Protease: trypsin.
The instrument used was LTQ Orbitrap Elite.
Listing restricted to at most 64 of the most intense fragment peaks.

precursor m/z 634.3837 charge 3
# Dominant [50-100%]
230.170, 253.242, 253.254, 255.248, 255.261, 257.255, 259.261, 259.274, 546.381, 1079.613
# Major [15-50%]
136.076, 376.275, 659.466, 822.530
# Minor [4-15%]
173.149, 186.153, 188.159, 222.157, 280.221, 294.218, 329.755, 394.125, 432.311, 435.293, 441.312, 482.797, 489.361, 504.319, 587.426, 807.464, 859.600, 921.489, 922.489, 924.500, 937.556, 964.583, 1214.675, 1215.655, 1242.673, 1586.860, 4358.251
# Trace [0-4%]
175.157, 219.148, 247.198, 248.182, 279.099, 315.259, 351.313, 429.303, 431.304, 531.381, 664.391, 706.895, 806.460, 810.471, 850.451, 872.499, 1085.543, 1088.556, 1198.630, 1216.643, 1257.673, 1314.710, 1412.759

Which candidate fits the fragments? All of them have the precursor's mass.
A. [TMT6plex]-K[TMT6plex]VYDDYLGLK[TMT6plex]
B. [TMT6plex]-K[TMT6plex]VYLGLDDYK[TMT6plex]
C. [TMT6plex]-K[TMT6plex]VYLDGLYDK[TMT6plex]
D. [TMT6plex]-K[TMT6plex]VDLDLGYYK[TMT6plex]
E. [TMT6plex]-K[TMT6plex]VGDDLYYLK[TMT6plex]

(A)

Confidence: confident, 99%
Ion assignments:
b5: 1079.613
whole tag: 230.170
y3: 546.381
y1: 376.275
y4: 659.466
y5: 822.530
immonium Y: 136.076
b4++: 482.797
b6: 1242.673
a6: 1214.675
b1: 587.426
y6: 937.556
y2: 489.361
b4: 964.583
y8: 1215.655
b1++: 294.218
int(YDD): 394.125
b8++: 706.895
y9: 1314.710
y8-NH3: 1198.630